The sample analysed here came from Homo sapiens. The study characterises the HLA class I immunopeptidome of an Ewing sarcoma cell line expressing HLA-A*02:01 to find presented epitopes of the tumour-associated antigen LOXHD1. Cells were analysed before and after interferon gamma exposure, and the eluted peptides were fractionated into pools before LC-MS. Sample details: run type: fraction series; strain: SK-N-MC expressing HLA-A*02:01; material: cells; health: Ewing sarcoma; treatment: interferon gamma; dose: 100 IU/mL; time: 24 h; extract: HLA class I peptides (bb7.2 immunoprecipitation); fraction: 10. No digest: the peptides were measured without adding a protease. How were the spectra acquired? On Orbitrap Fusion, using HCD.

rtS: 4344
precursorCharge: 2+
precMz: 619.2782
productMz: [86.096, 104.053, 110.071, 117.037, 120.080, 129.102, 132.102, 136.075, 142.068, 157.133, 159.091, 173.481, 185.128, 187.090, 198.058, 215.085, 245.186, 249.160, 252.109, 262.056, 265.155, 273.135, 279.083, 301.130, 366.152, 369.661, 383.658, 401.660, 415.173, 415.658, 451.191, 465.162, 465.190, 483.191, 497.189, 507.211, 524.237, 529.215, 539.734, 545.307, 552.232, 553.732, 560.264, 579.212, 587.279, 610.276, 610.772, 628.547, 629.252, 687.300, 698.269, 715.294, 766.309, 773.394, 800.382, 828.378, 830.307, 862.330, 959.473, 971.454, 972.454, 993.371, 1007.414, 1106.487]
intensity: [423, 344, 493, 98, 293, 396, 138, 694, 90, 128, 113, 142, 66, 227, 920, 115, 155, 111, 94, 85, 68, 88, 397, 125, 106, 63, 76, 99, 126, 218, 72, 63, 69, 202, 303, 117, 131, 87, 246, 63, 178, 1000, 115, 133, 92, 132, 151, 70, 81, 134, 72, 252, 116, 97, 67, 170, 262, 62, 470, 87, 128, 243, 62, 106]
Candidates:
- MM[Oxidation]WNNHYIL | 55%
- M[Oxidation]MWNNHYIL | 45%
The doubt is over which residue is modified.
Measured neutral mass: 1236.542 Da
Assignments (first sequence): 132.102: y1 +L, 245.186: y2 +I, 545.307: y4 +HY, 773.394: y6 +NN, 959.473: y7 +W, 279.083: b2 +MM[Oxidation], 465.162: b3 +W, 830.307: b6 +NNH, 415.658: b6++, 993.371: b7 +Y, 497.189: b7++, 553.732: b8++ +I, 215.085: b2-CH4SO, 629.252: b5-CH4SO, 766.309: b6-CH4SO, 587.279: precursor-CH4SO++, 610.276: precursor-H2O++, 252.109: int NH, 273.135: int WN-CO, 301.130: int WN, 366.152: int NNH, 415.173: int WNN, 529.215: int NNHY, 552.232: int WNNH, 86.096: immonium L/I, 104.053: immonium M, 110.071: immonium H, 136.075: immonium Y, 159.091: immonium W, 610.772: precursor-H2O++ isotope